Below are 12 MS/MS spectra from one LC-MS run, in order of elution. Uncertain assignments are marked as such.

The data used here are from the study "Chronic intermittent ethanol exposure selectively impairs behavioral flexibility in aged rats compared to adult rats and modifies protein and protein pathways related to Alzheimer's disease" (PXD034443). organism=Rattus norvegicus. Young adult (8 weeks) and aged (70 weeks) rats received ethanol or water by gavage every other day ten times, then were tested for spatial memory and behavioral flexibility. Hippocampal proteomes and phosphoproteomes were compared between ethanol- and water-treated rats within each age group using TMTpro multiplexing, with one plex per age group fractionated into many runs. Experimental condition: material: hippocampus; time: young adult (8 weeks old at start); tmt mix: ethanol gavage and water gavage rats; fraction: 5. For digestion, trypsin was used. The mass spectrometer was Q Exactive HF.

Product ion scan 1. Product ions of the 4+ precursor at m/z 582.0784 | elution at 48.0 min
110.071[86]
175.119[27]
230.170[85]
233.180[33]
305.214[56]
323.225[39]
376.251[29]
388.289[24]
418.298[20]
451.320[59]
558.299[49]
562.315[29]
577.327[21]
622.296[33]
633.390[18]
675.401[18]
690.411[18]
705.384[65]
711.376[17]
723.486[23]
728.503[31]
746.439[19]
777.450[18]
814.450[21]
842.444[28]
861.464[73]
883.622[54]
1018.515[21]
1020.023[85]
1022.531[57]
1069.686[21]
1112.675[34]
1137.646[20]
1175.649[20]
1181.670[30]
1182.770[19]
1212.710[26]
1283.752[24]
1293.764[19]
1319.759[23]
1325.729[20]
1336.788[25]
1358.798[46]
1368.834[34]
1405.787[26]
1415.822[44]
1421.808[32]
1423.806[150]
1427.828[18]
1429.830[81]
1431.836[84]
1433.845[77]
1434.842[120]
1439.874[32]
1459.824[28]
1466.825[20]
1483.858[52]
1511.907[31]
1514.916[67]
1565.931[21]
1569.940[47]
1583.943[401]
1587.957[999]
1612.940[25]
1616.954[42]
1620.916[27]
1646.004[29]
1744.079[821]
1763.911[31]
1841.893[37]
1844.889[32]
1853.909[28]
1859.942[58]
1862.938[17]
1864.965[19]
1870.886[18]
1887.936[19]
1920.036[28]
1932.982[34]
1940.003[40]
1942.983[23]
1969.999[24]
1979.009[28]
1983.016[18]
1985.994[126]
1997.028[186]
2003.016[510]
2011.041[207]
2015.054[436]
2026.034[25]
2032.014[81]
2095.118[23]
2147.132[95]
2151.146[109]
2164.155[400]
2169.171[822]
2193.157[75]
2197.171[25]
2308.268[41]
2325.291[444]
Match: unassigned

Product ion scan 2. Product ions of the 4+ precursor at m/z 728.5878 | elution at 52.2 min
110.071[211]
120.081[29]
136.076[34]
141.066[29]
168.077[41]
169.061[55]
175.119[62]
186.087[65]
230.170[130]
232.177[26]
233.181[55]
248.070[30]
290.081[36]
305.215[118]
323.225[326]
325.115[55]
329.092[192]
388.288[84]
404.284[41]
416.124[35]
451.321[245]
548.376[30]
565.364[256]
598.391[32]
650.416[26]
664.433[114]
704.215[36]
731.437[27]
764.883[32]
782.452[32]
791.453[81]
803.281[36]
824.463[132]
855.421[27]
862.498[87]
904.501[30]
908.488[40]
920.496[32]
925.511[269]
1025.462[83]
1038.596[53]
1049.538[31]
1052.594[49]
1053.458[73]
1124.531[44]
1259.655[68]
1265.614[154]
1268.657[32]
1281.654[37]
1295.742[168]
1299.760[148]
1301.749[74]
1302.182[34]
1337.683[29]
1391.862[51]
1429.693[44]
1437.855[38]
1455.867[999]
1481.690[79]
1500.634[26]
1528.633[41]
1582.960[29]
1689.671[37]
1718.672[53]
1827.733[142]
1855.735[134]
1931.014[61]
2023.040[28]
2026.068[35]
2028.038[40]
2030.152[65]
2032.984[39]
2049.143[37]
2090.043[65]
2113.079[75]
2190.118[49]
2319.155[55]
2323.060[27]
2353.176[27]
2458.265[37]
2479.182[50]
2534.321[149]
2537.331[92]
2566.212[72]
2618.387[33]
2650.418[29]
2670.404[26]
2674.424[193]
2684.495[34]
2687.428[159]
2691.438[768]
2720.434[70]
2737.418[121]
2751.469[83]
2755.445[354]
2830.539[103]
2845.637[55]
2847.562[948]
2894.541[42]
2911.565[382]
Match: (tmtpro)-QGC(cam)SC(cam)EVC(cam)GFSC(cam)HITC(cam)VNK(tmtpro)
P(correct): 0.90
Other possibilities: none found
Formula: C106[13C]14H193N31[15N]4O38S5
Cleavages seen: 6 of 18
From protein: Serine/threonine-protein kinase MRCK alpha (Cdc42bpa, O54874)
Ions assigned:
ion	m/z
y_5	925.511
y_2	565.364
y_1	451.321
imm H	110.071
b_13-H2O	1855.735
y_4	824.463
cleaved tag	305.215
y_3	664.433
b_12-H2O	1718.672
y_6	1038.596
y_5-NH3	908.488
imm F	120.081

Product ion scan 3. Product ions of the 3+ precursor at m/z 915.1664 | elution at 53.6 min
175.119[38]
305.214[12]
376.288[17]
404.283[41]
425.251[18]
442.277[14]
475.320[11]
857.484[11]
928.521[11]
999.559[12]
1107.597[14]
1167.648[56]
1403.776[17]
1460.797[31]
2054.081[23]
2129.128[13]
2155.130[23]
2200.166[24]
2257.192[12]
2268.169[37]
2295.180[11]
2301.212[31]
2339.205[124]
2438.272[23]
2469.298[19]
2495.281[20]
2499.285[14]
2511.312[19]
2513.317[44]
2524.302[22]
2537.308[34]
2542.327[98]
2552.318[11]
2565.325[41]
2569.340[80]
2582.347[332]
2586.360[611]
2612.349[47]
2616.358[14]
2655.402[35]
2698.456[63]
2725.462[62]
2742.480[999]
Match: no confident match

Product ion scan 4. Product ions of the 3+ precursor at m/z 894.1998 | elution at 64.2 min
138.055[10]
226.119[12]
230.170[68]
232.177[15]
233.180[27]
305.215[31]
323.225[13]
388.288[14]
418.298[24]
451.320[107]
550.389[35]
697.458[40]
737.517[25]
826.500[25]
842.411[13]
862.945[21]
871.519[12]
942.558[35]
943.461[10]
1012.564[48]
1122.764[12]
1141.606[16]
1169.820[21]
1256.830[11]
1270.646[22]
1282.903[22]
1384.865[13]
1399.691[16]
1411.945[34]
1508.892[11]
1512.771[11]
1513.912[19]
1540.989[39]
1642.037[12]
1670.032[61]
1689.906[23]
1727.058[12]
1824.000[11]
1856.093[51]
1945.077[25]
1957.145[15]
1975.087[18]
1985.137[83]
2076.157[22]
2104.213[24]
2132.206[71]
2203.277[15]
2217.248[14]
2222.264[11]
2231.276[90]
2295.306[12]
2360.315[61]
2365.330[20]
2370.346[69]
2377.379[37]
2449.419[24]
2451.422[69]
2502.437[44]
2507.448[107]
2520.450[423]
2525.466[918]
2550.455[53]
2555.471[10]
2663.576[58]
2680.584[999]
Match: unassigned

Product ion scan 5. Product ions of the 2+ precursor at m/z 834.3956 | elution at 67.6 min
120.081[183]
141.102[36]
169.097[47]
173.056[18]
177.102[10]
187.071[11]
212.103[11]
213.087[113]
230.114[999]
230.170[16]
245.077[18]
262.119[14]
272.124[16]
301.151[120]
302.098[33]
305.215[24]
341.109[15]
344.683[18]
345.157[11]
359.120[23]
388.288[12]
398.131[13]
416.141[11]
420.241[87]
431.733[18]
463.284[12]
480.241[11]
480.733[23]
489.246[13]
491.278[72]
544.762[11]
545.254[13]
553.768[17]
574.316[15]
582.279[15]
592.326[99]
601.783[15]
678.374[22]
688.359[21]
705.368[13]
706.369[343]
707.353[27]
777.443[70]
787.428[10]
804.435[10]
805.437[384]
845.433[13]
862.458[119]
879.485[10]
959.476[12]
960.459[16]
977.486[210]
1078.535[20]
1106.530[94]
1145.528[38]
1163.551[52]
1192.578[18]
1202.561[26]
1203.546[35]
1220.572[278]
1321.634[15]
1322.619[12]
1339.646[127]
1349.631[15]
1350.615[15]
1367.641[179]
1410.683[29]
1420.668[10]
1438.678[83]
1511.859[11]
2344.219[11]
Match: no confident match

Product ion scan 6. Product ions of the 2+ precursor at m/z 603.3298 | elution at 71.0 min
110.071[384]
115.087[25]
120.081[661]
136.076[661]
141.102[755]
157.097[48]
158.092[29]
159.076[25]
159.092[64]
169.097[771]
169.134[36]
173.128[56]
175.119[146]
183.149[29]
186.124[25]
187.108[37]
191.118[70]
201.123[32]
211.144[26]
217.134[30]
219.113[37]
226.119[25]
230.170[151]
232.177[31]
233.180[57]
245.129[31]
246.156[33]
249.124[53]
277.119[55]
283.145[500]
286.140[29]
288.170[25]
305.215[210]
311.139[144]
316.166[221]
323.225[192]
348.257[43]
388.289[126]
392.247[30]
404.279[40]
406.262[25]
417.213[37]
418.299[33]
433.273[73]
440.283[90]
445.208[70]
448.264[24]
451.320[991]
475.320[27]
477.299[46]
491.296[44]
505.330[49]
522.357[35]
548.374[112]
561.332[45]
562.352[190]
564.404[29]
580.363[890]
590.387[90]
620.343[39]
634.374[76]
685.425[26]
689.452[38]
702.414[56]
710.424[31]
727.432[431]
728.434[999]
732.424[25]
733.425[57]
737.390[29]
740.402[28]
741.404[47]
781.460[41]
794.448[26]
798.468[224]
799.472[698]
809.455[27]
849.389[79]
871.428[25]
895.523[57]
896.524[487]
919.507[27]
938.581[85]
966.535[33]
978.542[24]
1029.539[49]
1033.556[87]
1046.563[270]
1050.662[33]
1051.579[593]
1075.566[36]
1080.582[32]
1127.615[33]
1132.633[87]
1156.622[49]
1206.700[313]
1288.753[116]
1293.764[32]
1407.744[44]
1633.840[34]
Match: unassigned

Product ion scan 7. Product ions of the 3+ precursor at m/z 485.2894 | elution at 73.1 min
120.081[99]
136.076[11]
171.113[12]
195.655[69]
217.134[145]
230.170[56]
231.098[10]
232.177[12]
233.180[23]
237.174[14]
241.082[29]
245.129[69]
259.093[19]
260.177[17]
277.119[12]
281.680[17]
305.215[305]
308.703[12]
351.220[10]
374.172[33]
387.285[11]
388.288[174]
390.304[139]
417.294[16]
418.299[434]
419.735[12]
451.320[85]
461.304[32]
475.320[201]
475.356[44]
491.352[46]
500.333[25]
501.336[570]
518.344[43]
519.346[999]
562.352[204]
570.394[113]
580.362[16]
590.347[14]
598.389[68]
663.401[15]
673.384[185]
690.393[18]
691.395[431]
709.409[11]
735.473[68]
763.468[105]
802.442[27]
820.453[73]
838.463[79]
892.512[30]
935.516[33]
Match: unknown

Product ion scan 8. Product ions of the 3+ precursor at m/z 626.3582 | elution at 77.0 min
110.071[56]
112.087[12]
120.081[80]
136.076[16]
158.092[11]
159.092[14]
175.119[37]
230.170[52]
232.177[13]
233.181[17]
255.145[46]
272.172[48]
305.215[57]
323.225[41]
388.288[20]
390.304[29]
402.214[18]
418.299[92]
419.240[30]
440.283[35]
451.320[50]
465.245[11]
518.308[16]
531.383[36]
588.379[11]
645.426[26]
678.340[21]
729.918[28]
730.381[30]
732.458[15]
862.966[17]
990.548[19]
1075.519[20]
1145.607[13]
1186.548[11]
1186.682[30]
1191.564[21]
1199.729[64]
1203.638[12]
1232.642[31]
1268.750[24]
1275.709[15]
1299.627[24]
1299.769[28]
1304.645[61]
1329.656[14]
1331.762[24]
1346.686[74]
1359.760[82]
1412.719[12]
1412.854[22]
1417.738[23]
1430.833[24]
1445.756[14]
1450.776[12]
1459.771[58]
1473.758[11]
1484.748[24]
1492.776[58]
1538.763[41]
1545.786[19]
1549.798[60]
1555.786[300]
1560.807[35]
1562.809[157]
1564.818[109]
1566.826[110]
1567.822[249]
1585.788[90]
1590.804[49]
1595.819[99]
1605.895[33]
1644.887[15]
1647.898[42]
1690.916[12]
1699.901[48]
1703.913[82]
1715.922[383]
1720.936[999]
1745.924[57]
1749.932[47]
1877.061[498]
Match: no peptide assigned

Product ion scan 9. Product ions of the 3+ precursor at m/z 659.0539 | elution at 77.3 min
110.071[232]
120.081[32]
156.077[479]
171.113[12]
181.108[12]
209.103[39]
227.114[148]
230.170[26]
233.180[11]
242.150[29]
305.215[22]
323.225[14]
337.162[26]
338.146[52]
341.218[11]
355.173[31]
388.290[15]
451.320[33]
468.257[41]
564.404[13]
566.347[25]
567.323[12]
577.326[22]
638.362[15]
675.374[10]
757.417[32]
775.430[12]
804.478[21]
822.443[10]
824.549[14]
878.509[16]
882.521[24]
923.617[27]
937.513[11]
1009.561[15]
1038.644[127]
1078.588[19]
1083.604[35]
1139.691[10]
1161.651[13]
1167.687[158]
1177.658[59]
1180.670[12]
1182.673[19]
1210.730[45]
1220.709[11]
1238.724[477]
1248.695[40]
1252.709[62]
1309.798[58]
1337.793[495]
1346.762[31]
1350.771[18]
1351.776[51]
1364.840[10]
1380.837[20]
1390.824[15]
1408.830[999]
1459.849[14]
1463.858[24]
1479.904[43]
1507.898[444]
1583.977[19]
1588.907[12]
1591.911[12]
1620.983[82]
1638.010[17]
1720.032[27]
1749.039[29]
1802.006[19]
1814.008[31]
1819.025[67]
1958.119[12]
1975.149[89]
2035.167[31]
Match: no peptide assigned

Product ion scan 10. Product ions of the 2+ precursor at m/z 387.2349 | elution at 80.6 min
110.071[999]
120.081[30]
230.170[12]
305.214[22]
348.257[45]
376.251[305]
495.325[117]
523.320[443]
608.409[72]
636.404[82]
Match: no peptide assigned

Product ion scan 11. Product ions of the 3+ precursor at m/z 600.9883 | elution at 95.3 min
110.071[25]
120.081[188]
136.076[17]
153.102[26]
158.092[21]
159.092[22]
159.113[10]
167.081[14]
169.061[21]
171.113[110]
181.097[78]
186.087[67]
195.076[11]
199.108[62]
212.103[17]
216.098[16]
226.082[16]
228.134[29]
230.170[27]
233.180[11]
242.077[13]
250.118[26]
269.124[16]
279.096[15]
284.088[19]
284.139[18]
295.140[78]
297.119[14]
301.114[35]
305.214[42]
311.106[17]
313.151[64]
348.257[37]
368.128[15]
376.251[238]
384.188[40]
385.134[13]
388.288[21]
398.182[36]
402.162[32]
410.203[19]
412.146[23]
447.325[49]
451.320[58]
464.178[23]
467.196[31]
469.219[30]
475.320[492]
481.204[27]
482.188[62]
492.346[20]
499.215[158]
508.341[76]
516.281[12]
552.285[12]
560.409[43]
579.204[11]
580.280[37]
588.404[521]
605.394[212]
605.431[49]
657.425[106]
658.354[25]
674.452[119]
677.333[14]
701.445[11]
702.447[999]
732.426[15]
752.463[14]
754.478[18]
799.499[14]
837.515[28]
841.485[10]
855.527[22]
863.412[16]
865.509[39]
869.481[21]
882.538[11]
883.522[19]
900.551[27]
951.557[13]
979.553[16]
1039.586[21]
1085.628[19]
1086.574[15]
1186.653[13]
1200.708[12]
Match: unknown

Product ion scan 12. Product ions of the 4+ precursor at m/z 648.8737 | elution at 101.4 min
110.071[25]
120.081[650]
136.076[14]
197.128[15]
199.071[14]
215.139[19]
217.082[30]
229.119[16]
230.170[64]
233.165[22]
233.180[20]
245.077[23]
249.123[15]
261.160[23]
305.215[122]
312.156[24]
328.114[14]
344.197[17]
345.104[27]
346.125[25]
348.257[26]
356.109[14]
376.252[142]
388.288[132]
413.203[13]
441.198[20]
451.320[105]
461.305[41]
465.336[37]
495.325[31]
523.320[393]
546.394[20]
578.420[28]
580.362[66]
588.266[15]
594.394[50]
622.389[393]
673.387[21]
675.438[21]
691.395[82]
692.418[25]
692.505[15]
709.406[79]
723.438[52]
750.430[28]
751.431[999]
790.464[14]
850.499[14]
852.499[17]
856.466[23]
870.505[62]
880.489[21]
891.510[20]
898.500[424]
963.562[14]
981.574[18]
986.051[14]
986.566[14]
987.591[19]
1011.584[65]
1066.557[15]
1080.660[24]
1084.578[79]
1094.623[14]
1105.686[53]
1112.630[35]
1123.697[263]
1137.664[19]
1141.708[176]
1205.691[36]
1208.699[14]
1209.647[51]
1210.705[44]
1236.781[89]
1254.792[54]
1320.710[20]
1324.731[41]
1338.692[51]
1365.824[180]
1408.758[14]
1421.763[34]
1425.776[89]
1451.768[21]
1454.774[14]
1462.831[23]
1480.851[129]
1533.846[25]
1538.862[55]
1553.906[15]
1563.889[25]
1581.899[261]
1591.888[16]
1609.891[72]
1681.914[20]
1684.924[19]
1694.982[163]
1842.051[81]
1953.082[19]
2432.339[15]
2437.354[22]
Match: (tmtpro)-TRVEK(tmtpro)LC(cam)QAFENGK(tmtpro)
P(correct): 0.35
Other possibilities: none found
Ions assigned:
ion	m/z
y_4	751.431
imm F	120.081
y_5	898.500
y_3	622.389
b_9	1694.982
cleaved tag	305.215
y_1	451.320
b_10	1842.051
internal EK(tmtpro)L	675.438
y_5-H2O	880.489
internal K(tmtpro)L	546.394
b_11-H2O	1953.082
internal VE	229.119
b_4	790.464
b_11(2+)	986.051